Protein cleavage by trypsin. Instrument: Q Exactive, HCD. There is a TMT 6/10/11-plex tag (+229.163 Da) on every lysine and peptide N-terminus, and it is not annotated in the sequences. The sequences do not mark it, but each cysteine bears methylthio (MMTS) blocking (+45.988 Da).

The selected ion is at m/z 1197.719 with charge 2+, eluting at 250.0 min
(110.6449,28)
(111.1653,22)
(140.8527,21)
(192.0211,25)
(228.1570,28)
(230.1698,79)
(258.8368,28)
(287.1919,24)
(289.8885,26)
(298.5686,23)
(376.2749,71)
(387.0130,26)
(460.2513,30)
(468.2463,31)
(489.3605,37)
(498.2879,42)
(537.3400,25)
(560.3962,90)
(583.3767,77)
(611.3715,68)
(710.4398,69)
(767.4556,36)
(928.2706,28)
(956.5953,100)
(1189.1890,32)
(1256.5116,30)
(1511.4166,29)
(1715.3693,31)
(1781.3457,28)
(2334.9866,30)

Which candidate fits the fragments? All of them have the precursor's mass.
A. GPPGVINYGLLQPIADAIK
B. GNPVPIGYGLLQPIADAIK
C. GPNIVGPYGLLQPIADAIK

Result: C, GPNIVGPYGLLQPIADAIK.

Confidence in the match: firm, 99%
What each peak is: 376.2749 (y1), 489.3605 (y2), 560.3962 (y3), 956.5953 (y7), 287.1919 (b1), 498.2879 (b3), 611.3715 (b4), 710.4398 (b5), 767.4556 (b6), 583.3767 (a4), 1189.1890 (prec-NH3(2+)), 468.2463 (int PIADA), 230.1698 (cleaved tag)